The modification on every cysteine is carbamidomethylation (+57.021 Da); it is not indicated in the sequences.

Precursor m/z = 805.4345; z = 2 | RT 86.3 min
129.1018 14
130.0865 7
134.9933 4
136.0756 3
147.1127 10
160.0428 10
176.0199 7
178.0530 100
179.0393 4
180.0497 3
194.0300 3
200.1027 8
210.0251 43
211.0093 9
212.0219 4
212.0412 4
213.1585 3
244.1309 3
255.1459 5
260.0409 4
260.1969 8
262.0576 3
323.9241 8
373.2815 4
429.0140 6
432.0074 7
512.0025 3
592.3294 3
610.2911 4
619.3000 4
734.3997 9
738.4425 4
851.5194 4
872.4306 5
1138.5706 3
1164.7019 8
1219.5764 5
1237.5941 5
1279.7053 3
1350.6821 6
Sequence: AAGMDGQKITYTLIK, probability 99%
Chemical formula: C71H120N18O22S; Explained intensity: 31%; Bond coverage: 8 of 14; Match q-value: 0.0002; Measured neutral mass: 1608.854 Da
Annotation:
- 129.1018: y1-H2O
- 130.0865: y1-NH3
- 136.0756: imm(Y)
- 147.1127: y1
- 200.1027: b3
- 260.1969: y2
- 373.2815: y3
- 610.2911: b12-H2O++
- 619.3000: b12++
- 734.3997: y13++
- 738.4425: y6
- 851.5194: y7
- 872.4306: b9
- 1164.7019: y10
- 1219.5764: b12-H2O
- 1237.5941: b12
- 1350.6821: b13

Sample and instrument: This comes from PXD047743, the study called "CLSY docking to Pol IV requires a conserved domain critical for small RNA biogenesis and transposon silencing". Derived from Arabidopsis thaliana. The sample: material: flowers, immunoprecipitated. The peptides come from proteins digested with trypsin. Spectrometer: Q Exactive.